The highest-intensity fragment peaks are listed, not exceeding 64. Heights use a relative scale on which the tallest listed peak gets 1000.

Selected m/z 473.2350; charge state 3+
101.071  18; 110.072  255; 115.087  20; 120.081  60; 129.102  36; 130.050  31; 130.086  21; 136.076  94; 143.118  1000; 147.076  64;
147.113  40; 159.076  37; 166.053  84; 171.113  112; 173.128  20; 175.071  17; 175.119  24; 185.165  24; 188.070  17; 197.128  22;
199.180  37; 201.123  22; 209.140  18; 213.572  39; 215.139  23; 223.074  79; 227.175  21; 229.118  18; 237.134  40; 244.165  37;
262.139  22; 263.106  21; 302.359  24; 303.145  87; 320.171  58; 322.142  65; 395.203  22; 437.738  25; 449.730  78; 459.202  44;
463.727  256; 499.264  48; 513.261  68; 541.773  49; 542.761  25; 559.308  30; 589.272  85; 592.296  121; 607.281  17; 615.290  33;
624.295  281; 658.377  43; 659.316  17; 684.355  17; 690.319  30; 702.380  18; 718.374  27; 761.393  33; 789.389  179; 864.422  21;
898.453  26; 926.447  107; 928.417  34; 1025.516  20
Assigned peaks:
- y1, 166.05
- y2, 223.07
- y3, 322.14
- y4, 459.20
- y6, 659.32
- y9, 928.42
- y10^2, 542.76
- y11^2, 624.30
- b2, 171.11
- y2-64, 159.08
- y4-64, 395.20
- y9-64, 864.42
- y11-64^2, 592.30
- y11-18^2, 615.29
- a2, 143.12
- internal TV-28, 173.13
- internal TV, 201.12
- internal VH-28, 209.14
- internal VH, 237.13
- internal YR, 320.17
- internal PGDTVH, 607.28
- imm(H), 110.07
- imm(Y), 136.08
Top hit: GIYRPGDTVHVGM(+15.99) (99%)
PTMs: oxidation on M13
Formula: C61H96N18O19S
Backbone bonds with an ion: 8 of 12
Order not shown by the fragments: G1-I2, P5-D7, T8-V9

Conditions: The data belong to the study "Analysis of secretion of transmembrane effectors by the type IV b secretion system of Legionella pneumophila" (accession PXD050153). The material is from Legionella pneumophila. The proteins underwent trypsin digestion. The mass spectrometer used was Q Exactive, with HCD as the fragmentation method.